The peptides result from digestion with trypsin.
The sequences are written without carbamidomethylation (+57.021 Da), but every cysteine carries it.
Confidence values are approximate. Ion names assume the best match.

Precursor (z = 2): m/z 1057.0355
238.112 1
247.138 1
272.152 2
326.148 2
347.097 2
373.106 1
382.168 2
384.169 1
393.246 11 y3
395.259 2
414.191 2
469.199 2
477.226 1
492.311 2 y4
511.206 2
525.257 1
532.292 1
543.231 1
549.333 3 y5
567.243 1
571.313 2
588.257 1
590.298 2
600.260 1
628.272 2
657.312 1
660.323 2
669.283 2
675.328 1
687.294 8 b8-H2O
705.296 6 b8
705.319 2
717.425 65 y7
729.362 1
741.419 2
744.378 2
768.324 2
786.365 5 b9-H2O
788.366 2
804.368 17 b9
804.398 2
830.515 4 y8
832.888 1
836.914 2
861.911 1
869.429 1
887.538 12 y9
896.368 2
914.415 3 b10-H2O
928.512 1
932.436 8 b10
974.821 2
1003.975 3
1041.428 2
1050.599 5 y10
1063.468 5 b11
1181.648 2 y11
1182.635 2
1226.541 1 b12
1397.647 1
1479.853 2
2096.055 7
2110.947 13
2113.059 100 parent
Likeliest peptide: GSSVSSEAVQMYGIPAGVFVK
Confidence in the match: 99%
Mods: none | Theoretical neutral mass: 2112.0561 Da | Share of listed intensity explained: 74% | Bond coverage: 10 of 20 | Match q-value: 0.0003 | Peptide ends: one end was not made by the enzyme | Residues the ladder does not order: G1-A8, P15-A16, F19-K21